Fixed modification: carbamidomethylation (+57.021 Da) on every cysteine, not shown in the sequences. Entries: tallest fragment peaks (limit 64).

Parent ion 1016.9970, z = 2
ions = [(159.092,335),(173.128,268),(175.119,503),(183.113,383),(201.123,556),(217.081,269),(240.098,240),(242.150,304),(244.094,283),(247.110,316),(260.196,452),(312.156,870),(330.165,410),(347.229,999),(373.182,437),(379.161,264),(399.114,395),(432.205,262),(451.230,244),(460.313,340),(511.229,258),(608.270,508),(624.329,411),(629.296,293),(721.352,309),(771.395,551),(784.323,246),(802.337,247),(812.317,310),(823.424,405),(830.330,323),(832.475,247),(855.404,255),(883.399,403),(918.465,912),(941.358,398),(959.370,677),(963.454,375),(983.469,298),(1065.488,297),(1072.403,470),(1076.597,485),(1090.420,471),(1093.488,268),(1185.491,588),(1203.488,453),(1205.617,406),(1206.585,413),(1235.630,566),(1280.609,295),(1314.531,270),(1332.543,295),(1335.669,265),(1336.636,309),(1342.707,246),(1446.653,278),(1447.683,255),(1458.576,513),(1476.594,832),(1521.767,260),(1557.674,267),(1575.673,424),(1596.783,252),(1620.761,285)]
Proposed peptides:
1) ISELQQELENQINEMSK (0.90)
Chemical formula: C84H141N23O33S | Theoretical neutral mass: 2031.9783 Da | Precursor mass error: +0.6 ppm | Backbone bonds with an ion: 5 of 16 | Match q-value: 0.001 | Protein: Cilia- and flagella-associated protein 58 central coiled coil domain-containing protein (g.34947, A0A1B6ES40) | Protein positions: 219-235 | Order not fixed by the main ion series: I1-S2, L4-E9, N10-Q11, N13-K17
Ion assignments: 312.16 -> b3-H2O; 201.12 -> b2; 608.27 -> y5; 330.17 -> b3; 183.11 -> b2-H2O; 963.45 -> y8; 721.35 -> y6; 173.13 -> a2

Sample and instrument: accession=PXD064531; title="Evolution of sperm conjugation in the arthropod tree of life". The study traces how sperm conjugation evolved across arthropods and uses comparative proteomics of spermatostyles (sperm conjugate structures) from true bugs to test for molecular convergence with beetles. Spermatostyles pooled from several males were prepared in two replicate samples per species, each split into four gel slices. The digestion used trypsin. Acquired on Orbitrap Fusion Lumos.